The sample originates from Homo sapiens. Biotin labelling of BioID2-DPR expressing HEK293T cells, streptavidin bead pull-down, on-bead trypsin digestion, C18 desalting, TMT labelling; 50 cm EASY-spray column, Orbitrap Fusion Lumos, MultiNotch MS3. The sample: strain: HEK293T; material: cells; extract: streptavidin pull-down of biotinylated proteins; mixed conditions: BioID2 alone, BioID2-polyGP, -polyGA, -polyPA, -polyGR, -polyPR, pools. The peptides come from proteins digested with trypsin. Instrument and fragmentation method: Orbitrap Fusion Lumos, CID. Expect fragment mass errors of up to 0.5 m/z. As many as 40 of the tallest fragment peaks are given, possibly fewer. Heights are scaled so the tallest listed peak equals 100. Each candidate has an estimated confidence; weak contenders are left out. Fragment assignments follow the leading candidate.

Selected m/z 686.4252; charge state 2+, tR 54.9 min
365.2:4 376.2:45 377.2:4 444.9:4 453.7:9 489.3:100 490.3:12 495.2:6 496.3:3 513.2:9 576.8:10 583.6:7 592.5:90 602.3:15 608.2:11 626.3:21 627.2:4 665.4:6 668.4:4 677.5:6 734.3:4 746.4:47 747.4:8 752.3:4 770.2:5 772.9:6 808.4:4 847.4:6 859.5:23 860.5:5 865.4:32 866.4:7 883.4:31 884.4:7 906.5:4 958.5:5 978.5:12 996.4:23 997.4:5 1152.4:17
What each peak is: 376.2 y1, 377.2 y1 M+1, 489.3 y2, 490.3 y2 M+1, 495.2 b5-H2O, 513.2 b5, 592.5 y9++, 602.3 y3, 608.2 b6-H2O, 626.3 b6, 627.2 b6 M+1, 665.4 b7-H2O, 677.5 p-H2O++, 746.4 y5, 747.4 y5 M+1, 752.3 b8-H2O, 770.2 b8, 859.5 y6, 860.5 y6 M+1, 865.4 b9-H2O, 883.4 b9, 884.4 b9 M+1, 958.5 y7, 978.5 b10-H2O, 996.4 b10, 997.4 b10 M+1
Possible peptides:
  TSPQVLGSILK(tmt) (prob. 0.99)
Elemental formula: C59[13C]4H111N14[15N]O18
Theoretical neutral mass: 1370.8336 Da
Cleavages seen: 7 of 10
From protein: FMR1-interacting protein NUFIP2 (NUFIP2, Q7Z417)
Location: 571-581
Protein's organism: Homo sapiens
Neutral mass: 1370.836 Da
Residues whose order the peaks leave open: T1-S2, P3-Q4, G7-S8